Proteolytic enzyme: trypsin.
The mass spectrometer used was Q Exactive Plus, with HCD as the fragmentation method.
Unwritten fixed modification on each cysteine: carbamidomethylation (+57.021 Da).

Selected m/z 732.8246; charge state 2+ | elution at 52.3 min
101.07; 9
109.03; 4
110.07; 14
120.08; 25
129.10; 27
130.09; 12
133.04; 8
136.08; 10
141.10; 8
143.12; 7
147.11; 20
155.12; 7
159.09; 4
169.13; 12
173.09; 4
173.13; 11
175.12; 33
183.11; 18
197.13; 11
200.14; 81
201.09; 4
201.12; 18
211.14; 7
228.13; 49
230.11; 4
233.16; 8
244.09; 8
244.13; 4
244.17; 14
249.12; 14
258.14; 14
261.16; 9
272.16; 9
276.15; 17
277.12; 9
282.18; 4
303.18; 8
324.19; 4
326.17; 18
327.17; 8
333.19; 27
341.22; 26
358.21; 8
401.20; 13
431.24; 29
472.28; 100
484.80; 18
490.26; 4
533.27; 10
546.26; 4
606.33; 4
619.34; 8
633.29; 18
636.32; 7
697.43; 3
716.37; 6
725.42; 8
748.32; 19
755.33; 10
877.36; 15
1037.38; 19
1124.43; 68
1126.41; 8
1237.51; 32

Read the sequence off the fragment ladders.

For the precursor at m/z 732.8246 in charge state 2+, the neutral mass is 1463.635 Da.

y ladder as read from the C-terminus, with water plus a proton (19.018) as the base:
y1 175.12: +156.10 = R
y 303.18: +128.06 = possibly Q, or A + G
y 431.24: +128.06 = Q
y 546.26: +115.02 = D
y 633.29: +87.03 = S
y 748.32: +115.03 = possibly D
y 877.36: +129.04 = E
y 1037.38: +160.02 = C(+57.02)
y 1124.43: +87.05 = S
y 1237.51: +113.08 = L/I
Last y ion to MH+: 227.13 = possibly A + R, or L/I + N, or Q + V

b ions read from the N-terminal end; the starting point is a proton (1.007):
b2 228.13: +227.12 = possibly A + R, or L/I + N, or Q + V
b3 341.22: +113.09 = L/I

Result: [gap 227.12]LSCE[gap 115.03]SDQ[gap 128.06]R, incomplete where a mass is shown. L is written for L/I.

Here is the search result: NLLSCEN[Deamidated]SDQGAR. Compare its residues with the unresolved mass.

227.12 = NL (calculated 227.127)
115.03 = N[Deamidated] (calculated 115.027)
128.06 = GA (calculated 128.059)
Peptide mass: 1463.631 Da (calculated).

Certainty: very high, 99%
Explained peaks:
101.07: Imm-Q
133.04: Imm-C(cam)
175.12: y1
200.14: a2
228.13: b2
303.18: y3
324.19: b3-NH3
341.22: b3
431.24: y4
546.26: y5
633.29: y6
748.32: y7
877.36: y8
1037.38: y9
1124.43: y10
1237.51: y11